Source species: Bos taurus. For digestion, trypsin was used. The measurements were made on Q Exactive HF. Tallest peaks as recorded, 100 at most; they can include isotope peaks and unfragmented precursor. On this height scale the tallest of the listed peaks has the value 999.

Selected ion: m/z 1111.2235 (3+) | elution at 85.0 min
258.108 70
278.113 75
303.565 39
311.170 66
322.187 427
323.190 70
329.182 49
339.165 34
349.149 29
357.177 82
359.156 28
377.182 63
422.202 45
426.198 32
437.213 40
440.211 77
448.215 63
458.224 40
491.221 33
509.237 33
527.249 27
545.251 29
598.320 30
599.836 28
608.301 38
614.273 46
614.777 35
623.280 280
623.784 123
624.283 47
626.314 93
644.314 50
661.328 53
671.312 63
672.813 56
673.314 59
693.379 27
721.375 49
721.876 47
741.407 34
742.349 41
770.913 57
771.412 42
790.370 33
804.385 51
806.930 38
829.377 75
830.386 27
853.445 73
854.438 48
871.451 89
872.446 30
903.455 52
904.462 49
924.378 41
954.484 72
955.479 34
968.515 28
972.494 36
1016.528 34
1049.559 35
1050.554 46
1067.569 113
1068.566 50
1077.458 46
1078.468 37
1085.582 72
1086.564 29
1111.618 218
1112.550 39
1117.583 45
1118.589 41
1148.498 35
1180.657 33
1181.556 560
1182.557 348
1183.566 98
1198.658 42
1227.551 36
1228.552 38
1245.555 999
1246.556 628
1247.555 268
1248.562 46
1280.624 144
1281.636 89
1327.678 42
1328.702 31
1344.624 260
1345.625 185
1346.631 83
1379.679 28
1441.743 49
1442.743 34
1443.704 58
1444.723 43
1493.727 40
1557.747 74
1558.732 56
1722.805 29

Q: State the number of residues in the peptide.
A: 32 amino acid residues.

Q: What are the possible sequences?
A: EGAVTSVNLTILEGGVAYNVVPATM[Oxidation]SASFDFR
Estimated probability: 0.99

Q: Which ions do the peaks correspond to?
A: 1245.555 = y11 | 1246.556 = y11 13C | 1181.556 = y11-CH4SO | 322.187 = y2 | 1182.557 = y11-CH4SO 13C | 623.280 = y11++ | 1247.555 = y11 13C2 | 1344.624 = y12 | 1345.625 = y12 13C | 1280.624 = y12-CH4SO | 623.784 = y11++ 13C | 1067.569 = b11-H2O | 1183.566 = y11-CH4SO 13C2 | 626.314 = b7-H2O | 1281.636 = y12-CH4SO 13C | 871.451 = b9 | 1346.631 = y12 13C2 | 357.177 = b4 | 440.211 = b5-H2O | 278.113 = int(YN) | 829.377 = y7 | 1557.747 = y14 | 853.445 = b9-H2O | 1085.582 = b11 | 954.484 = b10-H2O | 323.190 = y2 13C | 258.108 = b3 | 671.312 = y5 | 448.215 = int(VAYN) | 377.182 = int(YNV) | 673.314 = y12++ 13C | 1443.704 = y13 | 672.813 = y12++ | 644.314 = b7 | 1068.566 = b11-H2O 13C | 329.182 = a4 | 1441.743 = b15 | 854.438 = b9-NH3 | 624.283 = y11++ 13C2 | 1248.562 = y11 13C3 | 614.273 = y11-H2O++ | 1077.458 = y9 | 1198.658 = b12 | 742.349 = y6 | 1493.727 = y14-CH4SO | 437.213 = y3 | 458.224 = b5 | 1228.552 = y11-H2O 13C | 1078.468 = y9 13C | 972.494 = b10 | 1227.551 = y11-H2O | 614.777 = y11-H2O++ 13C | 1148.498 = y10 | 1442.743 = b15 13C | 339.165 = b4-H2O | 1180.657 = b12-H2O | 349.149 = int(AYN) | 545.251 = b6 | 527.249 = b6-H2O | 830.386 = y7 13C

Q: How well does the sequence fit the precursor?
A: Error +1.3 ppm vs. calculated m/z 1111.2220.